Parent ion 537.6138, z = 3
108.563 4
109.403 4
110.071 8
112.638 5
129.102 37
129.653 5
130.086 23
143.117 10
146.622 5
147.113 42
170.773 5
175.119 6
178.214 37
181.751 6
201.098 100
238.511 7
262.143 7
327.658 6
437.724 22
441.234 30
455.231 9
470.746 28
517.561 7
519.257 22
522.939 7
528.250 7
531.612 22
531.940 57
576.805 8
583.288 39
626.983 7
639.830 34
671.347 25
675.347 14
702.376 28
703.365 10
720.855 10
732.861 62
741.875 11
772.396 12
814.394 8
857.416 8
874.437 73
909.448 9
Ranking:
  GLSRQETHQQLADK (prob. 0.99)
Theoretical neutral mass: 1609.8172 Da | Explained intensity: 56% | Cleavages seen: 9 of 13 | Measured neutral mass: 1609.820 Da
Peak assignments: 110.071 = imm. H, 129.102 = y1-H2O, 130.086 = y1-NH3, 143.117 = a2, 147.113 = y1, 262.143 = y2, 455.231 = b8^2, 470.746 = y8^2, 519.257 = b9^2, 531.612 = precursor-H2O^3, 531.940 = precursor-NH3^3, 583.288 = b10^2, 639.830 = b11^2, 671.347 = b6, 675.347 = b12^2, 702.376 = y6, 720.855 = y12^2, 732.861 = b13^2, 772.396 = b7, 909.448 = b8

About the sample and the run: The sample: run type: standard; material: synthetic tryptic peptide pool. Mass spectrometer Orbitrap Fusion ETD, fragmentation HCD. Source: synthetic peptides.